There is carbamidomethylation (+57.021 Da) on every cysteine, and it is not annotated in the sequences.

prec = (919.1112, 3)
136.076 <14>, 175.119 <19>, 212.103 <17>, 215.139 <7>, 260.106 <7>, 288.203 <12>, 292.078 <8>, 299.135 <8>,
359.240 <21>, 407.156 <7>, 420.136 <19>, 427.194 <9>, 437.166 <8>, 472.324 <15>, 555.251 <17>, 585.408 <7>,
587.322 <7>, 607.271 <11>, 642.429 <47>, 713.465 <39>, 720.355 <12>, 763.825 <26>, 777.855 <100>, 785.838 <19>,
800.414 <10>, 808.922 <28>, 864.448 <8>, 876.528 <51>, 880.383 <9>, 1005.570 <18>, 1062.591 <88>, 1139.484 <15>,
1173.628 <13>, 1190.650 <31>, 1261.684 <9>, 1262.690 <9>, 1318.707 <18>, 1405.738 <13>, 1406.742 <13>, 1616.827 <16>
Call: LTGYDAVCMQPNSGAQGEYAGLLAIR
Estimated confidence: 99%
Mods: only the fixed ones; Error: +0.4 ppm; Share of listed intensity explained: 79%; Bond coverage: 18 of 25; Precursor neutral mass: 2754.312 Da
Annotated peaks:
y1	175.12
y2	288.20
y3	359.24
y4	472.32
y5	585.41
y6	642.43
y7	713.47
y8	876.53
y9	1005.57
y10	1062.59
y11	1190.65
y12	1261.68
y13	1318.71
y14	1405.74
y16	1616.83
y16++	808.92
b2	215.14
b7	720.36
b8	880.38
b10	1139.48
y11-NH3	1173.63
y16-NH3++	800.41
internal-PN	212.10
internal-VC	260.11
internal-CM	292.08
internal-PNS	299.14
internal-GYDA	407.16
internal-CMQ	420.14
internal-QPNS	427.19
internal-TGYD	437.17
internal-PNSGAQ	555.25
Imm-Y	136.08
y12 isotope	1262.69
y14 isotope	1406.74

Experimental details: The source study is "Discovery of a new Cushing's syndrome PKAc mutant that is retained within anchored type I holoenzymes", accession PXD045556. The study's record names Escherichia coli and Homo sapiens. The sample: material: purified recombinant PKA catalytic subunit; genotype: PKAc W196G; method: nano-LC C18, Orbitrap Fusion, HCD DDA.